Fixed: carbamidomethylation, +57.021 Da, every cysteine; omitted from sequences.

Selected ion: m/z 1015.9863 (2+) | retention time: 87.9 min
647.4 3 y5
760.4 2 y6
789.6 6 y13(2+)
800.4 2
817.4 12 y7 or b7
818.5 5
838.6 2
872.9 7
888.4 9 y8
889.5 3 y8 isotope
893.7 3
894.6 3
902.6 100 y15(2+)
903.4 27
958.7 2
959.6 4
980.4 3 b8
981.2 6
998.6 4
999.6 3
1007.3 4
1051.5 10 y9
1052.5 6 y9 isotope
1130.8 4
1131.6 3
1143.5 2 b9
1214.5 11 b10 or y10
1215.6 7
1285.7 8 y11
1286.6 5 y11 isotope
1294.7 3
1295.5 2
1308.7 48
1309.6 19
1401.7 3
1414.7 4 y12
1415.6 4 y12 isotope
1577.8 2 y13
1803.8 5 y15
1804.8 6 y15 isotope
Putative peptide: NLPEYEAYYAGLNEEKK (prob. 99%)
Molecular formula: C92H135N21O31
Explained intensity: 56%
Bonds covered: 8 of 16
Stretches of unproven order: N1-L2, P3-E4, A7-Y8, A10-G11, N13-K17

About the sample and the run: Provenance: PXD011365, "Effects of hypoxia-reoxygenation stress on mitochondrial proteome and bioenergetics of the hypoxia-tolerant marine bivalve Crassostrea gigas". The sample derives from Magallana gigas. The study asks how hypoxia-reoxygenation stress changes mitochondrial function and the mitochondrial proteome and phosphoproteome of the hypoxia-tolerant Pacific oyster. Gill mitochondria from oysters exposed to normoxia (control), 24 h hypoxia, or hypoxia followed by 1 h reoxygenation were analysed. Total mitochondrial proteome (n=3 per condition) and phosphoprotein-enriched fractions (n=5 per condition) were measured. Sample details: material: gill mitochondria; extract: phosphoprotein-enriched mitochondrial proteins. The sample was digested using trypsin. Fragmentation by CID. MS2 resolution: low (0.5 m/z tolerance).